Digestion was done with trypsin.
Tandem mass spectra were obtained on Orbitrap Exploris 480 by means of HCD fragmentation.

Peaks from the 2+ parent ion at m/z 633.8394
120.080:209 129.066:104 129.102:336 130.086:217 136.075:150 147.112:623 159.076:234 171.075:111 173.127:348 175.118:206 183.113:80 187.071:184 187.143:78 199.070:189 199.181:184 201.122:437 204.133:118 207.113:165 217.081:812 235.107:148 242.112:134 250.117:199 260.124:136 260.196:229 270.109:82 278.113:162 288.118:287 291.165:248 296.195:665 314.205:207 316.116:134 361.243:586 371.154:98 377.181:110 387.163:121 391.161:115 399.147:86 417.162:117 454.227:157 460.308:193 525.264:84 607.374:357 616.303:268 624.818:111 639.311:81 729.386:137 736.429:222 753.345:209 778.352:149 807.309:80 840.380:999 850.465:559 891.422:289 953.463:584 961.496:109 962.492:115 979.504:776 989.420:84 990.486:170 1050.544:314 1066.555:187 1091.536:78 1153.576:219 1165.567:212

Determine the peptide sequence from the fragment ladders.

The neutral mass of the precursor (m/z 633.8394, 2+) is 1265.664 Da.

Here is the y series, read from the C-terminus and starting from water plus a proton (19.018):
y1 147.112: +128.094 = K
y2 204.133: +57.021 = G
y3 291.165: +87.032 = S
y4 454.227: +163.062 = Y
y5 525.264: +71.037 = A
y6 639.311: +114.047 = N
y7 753.345: +114.034 = N
y8 840.380: +87.035 = S
y9 953.463: +113.083 = L/I
y10 1066.555: +113.092 = L/I
y11 1153.576: +87.021 = S
Between the last y ion and the whole peptide (MH+): 113.10 = L/I

b series (read from the N-terminus; start 1.007, a proton):
b2 201.122: +200.115 = a mass that would fit L/I + S, or T + V
b3 314.205: +113.083 = L/I

The matched peptide reads LSLLSNNAYSGK and has a calculated mass of 1265.662 Da. Note that the steps do not separate L from I.

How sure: near certain
Peak identities:
129.102,y1-18
130.086,y1-17
136.075,immonium Y
147.112,y1
173.127,a2
183.113,b2-18
201.122,b2
204.133,y2
291.165,y3
296.195,b3-18
314.205,b3
377.181,y7^2
387.163,int. SNNA
454.227,y4
525.264,y5
639.311,y6
753.345,y7
840.380,y8
953.463,y9
1066.555,y10
1153.576,y11